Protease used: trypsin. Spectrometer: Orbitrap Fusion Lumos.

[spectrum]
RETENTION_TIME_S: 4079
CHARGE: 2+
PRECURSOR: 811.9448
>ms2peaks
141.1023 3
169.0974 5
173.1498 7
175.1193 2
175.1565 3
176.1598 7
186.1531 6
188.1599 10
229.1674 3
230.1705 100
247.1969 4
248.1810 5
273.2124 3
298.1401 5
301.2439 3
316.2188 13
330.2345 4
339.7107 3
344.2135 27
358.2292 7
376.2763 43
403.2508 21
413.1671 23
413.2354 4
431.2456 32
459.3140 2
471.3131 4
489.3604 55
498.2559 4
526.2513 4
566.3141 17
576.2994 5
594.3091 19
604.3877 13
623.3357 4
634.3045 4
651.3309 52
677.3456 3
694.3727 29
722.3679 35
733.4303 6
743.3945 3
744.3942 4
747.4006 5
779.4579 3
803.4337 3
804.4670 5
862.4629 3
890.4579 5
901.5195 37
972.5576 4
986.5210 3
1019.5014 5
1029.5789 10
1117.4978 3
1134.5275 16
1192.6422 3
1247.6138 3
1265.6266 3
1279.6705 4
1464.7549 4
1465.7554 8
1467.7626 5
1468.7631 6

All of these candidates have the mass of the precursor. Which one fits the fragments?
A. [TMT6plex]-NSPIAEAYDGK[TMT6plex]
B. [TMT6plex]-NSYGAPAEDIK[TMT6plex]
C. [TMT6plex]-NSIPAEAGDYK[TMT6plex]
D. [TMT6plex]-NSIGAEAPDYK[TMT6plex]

Choose B, [TMT6plex]-NSYGAPAEDIK[TMT6plex]. A count of matched b and y ions gives 6 for A, 19 for B, 6 for C and 6 for D.

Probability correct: 0.99
Peaks accounted for: 376.2763 = y1, 489.3604 = y2, 604.3877 = y3, 733.4303 = y4, 804.4670 = y5, 901.5195 = y6, 972.5576 = y7, 1029.5789 = y8, 1192.6422 = y9, 1279.6705 = y10, 344.2135 = b1, 431.2456 = b2, 594.3091 = b3, 651.3309 = b4, 722.3679 = b5, 890.4579 = b7, 1019.5014 = b8, 1134.5275 = b9, 1247.6138 = b10, 413.2354 = b2-H2O, 576.2994 = b3-H2O, 634.3045 = b4-NH3, 1117.4978 = b9-NH3, 316.2188 = a1, 403.2508 = a2, 566.3141 = a3, 623.3357 = a4, 694.3727 = a5, 862.4629 = a7, 803.4337 = p-NH3++, 141.1023 = int AP-CO, 169.0974 = int AP, 298.1401 = int PAE, 413.1671 = int PAED, 526.2513 = int PAEDI, 230.1705 = intact tag